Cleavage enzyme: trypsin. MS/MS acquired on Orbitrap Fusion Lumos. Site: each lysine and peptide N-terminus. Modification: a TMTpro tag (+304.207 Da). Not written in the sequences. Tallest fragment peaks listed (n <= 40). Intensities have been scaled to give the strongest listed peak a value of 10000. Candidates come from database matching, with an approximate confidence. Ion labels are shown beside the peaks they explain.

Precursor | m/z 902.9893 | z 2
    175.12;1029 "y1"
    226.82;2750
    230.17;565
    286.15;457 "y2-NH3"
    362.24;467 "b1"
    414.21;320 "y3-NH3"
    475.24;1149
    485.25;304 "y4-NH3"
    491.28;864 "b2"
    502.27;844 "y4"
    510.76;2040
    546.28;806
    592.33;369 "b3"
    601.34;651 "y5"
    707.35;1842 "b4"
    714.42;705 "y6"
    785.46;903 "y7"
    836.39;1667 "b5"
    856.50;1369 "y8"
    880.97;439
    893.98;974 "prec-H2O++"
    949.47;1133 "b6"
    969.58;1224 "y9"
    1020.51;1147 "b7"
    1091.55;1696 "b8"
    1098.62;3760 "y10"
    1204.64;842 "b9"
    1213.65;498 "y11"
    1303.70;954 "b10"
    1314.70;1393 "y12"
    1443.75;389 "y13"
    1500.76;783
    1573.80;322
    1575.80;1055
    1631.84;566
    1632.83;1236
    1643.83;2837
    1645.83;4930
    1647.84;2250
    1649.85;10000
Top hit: GETDELAALVAQQR
ID confidence: 0.99
Formula: C70[13C]7H130N20[15N]2O27
Matched intensity: 45%
Residues whose order the peaks leave open: A11-Q13